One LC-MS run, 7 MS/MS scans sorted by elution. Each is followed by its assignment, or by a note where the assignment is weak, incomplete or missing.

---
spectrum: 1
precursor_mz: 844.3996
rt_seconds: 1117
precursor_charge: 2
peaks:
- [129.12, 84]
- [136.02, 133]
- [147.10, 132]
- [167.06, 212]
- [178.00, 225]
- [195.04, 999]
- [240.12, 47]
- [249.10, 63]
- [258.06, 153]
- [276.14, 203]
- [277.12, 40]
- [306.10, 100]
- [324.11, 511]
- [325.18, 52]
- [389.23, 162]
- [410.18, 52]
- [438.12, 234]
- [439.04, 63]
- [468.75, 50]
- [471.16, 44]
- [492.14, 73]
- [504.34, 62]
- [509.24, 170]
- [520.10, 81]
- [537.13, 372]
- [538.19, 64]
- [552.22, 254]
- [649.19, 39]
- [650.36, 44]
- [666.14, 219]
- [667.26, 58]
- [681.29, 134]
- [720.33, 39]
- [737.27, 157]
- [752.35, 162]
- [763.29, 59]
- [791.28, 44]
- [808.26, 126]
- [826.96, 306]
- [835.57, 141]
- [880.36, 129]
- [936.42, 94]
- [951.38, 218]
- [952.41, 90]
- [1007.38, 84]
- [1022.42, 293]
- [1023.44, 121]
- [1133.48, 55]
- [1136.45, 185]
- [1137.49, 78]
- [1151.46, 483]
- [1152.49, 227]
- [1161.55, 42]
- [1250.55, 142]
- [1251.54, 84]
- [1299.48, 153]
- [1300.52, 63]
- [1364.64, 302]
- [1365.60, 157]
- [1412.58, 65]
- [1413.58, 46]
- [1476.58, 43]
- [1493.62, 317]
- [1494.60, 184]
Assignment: unidentified
Neutral mass: 1686.785 Da

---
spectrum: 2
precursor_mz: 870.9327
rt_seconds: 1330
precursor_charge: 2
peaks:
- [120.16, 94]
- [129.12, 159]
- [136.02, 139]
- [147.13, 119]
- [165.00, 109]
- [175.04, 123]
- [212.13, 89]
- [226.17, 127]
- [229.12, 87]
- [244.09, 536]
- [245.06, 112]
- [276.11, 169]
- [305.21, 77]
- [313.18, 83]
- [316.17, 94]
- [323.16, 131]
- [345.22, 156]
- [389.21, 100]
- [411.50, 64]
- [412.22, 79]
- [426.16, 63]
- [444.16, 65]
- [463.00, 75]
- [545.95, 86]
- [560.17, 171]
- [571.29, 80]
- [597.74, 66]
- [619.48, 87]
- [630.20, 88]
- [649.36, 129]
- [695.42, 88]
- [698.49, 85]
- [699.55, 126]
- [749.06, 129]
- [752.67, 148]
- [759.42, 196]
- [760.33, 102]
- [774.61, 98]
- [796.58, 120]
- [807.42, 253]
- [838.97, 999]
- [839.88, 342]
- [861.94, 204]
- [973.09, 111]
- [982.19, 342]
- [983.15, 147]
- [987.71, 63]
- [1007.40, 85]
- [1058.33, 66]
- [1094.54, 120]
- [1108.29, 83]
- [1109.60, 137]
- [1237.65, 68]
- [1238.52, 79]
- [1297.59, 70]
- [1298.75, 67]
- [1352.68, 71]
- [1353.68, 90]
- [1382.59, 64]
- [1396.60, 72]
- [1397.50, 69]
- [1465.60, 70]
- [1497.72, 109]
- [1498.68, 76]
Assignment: M[+15.9949]QLN[+0.9840]EELRHEVTPK [strong]
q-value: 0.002
Neutral mass: 1739.851 Da
Assignments:
a1 120.16
y1-18 129.12
y1 147.13
y2-18 226.17
y2 244.09
b2 276.11
y3 345.22
b3 389.21
y4-18 426.16
y4 444.16
y9-18^2+ 545.95
y10^2+ 619.48
b10^2+ 649.36
parent-18^2+ 861.94
y10 1237.65
b10 1297.59
b10 13C 1298.75
y11 1352.68
b11 1396.60
b11 13C 1397.50
y12 1465.60
b12 1497.72
b12 13C 1498.68

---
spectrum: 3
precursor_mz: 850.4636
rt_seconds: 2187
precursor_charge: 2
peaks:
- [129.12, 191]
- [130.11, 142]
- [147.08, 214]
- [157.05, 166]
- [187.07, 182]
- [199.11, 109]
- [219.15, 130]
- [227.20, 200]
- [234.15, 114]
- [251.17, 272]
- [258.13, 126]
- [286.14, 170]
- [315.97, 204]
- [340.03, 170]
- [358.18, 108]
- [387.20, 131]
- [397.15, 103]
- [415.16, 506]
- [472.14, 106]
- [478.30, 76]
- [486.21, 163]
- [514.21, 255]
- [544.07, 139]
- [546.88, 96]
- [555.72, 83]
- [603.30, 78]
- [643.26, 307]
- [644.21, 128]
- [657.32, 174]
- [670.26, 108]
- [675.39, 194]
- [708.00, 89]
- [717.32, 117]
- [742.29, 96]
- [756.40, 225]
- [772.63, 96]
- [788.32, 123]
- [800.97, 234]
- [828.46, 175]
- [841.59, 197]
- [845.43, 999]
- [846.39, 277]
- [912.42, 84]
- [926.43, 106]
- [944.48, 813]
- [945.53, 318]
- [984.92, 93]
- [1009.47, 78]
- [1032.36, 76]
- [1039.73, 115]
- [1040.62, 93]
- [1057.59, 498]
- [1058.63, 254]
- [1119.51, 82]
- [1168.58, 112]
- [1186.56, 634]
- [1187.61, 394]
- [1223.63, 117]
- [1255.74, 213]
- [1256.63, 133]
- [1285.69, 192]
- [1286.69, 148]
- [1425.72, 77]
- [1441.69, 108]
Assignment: VGEEVEIVGIK[+42.0106]ETQK [weak]
Neutral mass: 1698.913 Da
Assignments:
a2 or y1-18 129.12
y1 147.08
b2 157.05
a3 or y2-17 258.13
b3 286.14
y3-18 358.18
a4 387.20
b4-18 397.15
b4 415.16
a5 486.21
b5 514.21
b6 643.26
b6 13C 644.21
y5-18 657.32
y5 675.39
y12^2+ 708.00
b7 756.40
y13^2+ 772.63
y6 788.32
y14^2+ 800.97
parent-18^2+ 841.59
y7 845.43
y7 13C 846.39
b9 912.42
y8 944.48
y8 13C 945.53
y9 1057.59
y9 13C 1058.63
y10-18 1168.58
y10 1186.56
y10 13C 1187.61
y11 1285.69
y11 13C 1286.69
b13 1425.72

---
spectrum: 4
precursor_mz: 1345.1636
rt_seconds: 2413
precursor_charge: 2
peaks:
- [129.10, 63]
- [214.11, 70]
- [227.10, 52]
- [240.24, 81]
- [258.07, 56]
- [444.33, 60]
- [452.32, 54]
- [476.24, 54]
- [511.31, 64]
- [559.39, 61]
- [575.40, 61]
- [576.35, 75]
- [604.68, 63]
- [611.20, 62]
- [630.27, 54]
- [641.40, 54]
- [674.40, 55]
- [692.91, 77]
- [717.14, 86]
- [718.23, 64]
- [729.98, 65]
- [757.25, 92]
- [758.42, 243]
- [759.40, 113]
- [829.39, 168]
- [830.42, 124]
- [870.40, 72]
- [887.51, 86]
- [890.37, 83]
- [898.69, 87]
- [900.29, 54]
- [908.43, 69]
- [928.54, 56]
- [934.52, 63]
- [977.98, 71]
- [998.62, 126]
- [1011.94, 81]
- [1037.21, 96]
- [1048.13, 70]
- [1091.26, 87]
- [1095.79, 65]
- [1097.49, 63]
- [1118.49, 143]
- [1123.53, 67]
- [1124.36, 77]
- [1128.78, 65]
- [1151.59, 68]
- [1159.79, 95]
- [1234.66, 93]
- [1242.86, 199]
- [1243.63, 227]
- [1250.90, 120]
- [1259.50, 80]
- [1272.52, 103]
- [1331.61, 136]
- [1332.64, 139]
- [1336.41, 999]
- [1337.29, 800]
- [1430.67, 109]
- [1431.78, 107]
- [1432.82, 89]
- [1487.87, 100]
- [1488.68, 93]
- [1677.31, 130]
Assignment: Q[+0.9840]LEQEQMKQDVPSFRPGDTVEVK [weak] or QLEQEQMKQ[+0.9840]DVPSFRPGDTVEVK [very weak] or QLEQEQ[+0.9840]MKQDVPSFRPGDTVEVK [very weak] or QLEQ[+0.9840]EQMKQDVPSFRPGDTVEVK [very weak]
Positional isomers that this scan does not fully resolve.
Neutral mass: 2688.313 Da
Assignments, assuming the first:
y1-18 129.10
y5 575.40
b5-18 611.20
b6 757.25
b7-18 870.40
y19^2+ 1095.79
y20^2+ 1159.79
y11 1234.66
b10 1259.50
y12 1331.61
y12 13C 1332.64
parent-18^2+ 1336.41
y13 1430.67
y13 13C 1431.78

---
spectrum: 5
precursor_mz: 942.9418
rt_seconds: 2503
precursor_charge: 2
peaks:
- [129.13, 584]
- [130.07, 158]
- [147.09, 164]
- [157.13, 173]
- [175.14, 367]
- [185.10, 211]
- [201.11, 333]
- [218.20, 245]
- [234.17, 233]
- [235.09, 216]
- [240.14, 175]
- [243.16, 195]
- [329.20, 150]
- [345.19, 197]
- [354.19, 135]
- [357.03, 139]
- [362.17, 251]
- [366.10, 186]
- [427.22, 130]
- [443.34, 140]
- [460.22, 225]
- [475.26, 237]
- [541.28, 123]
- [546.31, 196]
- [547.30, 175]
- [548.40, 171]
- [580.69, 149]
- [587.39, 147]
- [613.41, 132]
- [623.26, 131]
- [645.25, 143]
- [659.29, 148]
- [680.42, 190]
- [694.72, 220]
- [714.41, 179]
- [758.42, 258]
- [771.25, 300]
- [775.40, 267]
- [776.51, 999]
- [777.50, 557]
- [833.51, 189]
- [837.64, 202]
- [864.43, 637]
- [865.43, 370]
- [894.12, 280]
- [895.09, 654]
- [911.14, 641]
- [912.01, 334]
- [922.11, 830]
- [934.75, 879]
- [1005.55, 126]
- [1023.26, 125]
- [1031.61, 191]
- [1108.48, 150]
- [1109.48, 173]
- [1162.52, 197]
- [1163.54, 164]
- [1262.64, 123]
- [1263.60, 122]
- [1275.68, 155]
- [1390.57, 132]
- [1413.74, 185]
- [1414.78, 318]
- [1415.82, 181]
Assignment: M[+15.9949]SMKEVDEQ[+0.9840]MLAIQSK [moderate] or MSM[+15.9949]KEVDEQ[+0.9840]MLAIQSK [very weak]
Positional isomers that this scan does not fully resolve.
Neutral mass: 1883.869 Da
Assignments, assuming the first:
y1-18 129.13
y1 147.09
y2 234.17
y3-17 345.19
y3 362.17
b3 366.10
y8^2+ 460.22
y4 475.26
y5 546.31
b5 623.26
y6 659.29
parent-17^2+ 934.75
y9-17 1031.61
y11 1262.64
y11 13C 1263.60

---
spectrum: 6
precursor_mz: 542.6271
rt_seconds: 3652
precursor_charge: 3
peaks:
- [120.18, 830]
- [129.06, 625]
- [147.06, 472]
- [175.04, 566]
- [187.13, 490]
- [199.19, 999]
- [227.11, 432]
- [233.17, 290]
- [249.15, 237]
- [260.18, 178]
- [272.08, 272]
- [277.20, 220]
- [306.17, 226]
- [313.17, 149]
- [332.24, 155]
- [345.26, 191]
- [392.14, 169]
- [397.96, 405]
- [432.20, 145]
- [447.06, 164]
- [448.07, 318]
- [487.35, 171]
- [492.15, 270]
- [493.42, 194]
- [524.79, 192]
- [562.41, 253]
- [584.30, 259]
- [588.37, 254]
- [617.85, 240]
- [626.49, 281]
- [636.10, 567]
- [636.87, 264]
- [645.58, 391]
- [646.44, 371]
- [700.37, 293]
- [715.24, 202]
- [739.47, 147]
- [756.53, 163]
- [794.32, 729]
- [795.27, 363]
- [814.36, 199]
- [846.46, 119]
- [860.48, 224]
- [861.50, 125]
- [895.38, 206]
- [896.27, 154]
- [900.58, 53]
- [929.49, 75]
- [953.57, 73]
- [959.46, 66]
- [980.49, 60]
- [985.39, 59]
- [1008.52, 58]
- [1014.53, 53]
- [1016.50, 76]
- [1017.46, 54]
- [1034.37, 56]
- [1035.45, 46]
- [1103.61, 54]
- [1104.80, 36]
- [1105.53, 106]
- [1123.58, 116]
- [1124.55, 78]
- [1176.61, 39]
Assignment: ILFEN[+0.9840]LTPLHANSR [very strong]
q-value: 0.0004
Neutral mass: 1624.859 Da
Assignments:
imm(F) 120.18
y1 175.04
a2 199.19
b2 227.11
y7^2+ 397.96
y4 447.06
y8^2+ 448.07
y10^2+ 562.41
y5 584.30
y12^2+ 700.37
y7 794.32
y7 13C 795.27
b7-18 814.36
y8 895.38
b8 929.49
y9 1008.52
a9 1014.53
y10-18 1105.53
y10 1123.58
y10 13C 1124.55

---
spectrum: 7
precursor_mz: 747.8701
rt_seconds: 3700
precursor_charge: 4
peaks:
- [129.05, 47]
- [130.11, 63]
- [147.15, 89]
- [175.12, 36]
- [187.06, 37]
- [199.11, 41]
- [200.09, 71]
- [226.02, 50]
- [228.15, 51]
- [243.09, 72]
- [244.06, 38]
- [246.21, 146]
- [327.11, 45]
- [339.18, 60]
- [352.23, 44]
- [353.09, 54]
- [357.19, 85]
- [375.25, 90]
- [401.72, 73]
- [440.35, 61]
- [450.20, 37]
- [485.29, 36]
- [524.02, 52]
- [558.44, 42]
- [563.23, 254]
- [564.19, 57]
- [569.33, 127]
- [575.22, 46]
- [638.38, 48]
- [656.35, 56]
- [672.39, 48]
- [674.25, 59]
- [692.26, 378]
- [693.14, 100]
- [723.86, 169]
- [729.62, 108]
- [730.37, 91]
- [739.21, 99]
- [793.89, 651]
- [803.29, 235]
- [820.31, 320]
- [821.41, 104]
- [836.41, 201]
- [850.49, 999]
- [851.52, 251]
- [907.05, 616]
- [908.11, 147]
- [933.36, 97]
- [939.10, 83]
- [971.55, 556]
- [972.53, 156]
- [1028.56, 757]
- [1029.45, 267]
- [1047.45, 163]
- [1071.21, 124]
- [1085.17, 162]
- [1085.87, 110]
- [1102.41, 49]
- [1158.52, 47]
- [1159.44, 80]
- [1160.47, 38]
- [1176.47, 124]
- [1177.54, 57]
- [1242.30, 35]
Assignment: RAVIESEN[+0.9840]SAERDQLLENLQEGMEVK [weak] or RAVIESENSAERDQ[+0.9840]LLENLQEGMEVK [very weak]
Positional isomers that this scan does not fully resolve.
Neutral mass: 2987.451 Da
Assignments, assuming the first:
y1-17 130.11
y1 147.15
a2 200.09
y2 246.21
b3 327.11
y3-18 357.19
y3 375.25
b4 440.35
y5 563.23
y5 13C 564.19
b5 569.33
b6 656.35
b12^2+ 672.39
y6-18 674.25
y6 692.26
y6 13C 693.14
b19^3+ 723.86
b14^2+ 793.89
y7-17 803.29
y7 820.31
y7 13C 821.41
b15^2+ 850.49
b16^2+ 907.05
y8 933.36
b17^2+ 971.55
b18^2+ 1028.56
y9 1047.45
b19^2+ 1085.17
y19^2+ 1102.41
y10-17 1159.44
y10-17 13C 1160.47
y10 1176.47
y10 13C 1177.54
b22^2+ 1242.30

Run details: Enzyme: trypsin. Precursors were fragmented using HCD; instrument: Orbitrap Fusion. Fragment tolerance: 0.5 m/z.